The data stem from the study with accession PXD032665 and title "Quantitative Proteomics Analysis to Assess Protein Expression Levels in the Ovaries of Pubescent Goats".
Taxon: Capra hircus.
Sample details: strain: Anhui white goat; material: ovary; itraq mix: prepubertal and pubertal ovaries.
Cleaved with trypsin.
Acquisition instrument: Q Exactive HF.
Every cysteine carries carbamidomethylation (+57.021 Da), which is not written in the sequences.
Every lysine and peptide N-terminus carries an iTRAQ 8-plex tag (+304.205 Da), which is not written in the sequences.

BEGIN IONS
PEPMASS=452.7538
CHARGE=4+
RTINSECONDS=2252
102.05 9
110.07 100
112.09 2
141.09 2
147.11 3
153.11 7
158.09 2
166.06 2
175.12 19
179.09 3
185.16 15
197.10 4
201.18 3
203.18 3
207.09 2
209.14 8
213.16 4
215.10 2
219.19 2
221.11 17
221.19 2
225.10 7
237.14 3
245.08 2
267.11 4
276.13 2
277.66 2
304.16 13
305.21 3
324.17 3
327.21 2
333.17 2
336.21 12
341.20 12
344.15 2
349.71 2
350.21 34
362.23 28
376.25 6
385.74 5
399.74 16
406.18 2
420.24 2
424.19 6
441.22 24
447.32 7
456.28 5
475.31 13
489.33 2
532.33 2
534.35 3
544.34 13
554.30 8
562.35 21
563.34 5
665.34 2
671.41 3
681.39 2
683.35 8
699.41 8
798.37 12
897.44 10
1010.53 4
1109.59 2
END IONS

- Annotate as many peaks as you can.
  175.12 → y1 +R
304.16 → y2 +E
441.22 → y3 +H
221.11 → y3++
554.30 → y4 +I
277.66 → y4++
683.35 → y5 +E
798.37 → y6 +D
897.44 → y7 +V
1010.53 → y8 +I
1109.59 → y9 +V
362.23 → b1 +G
475.31 → b2 +I
562.35 → b3 +S
699.41 → b4 +H
350.21 → b4++
399.74 → b5++ +V
456.28 → b6++ +I
563.34 → b8++ +VD
158.09 → y1-NH3
424.19 → y3-NH3
665.34 → y5-H2O
333.17 → y5-H2O++
544.34 → b3-H2O
681.39 → b4-H2O
341.20 → b4-H2O++
447.32 → a2
534.35 → a3
671.41 → a4
185.16 → int VI-CO
197.10 → int SH-CO
207.09 → int SH-H2O
209.14 → int HV-CO
213.16 → int VI
215.10 → int VD
225.10 → int SH
237.14 → int HV
245.08 → int DE
267.11 → int HE
324.17 → int SHV
344.15 → int VDE
102.05 → Imm-E
110.07 → Imm-H
112.09 → Imm-R-NH3

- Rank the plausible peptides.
  GISHVIVDEIHER - 0.99

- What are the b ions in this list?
  b1, b2, b3, b4, b5, b6 and b8.

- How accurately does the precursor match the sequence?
  The deviation from the calculated m/z of 452.7547 is -1.9 ppm.

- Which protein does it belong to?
  ATP-dependent RNA helicase A (DHX9, A0A452F5Z4), residues 501 to 513 (not unique: other genes encoding it, 6).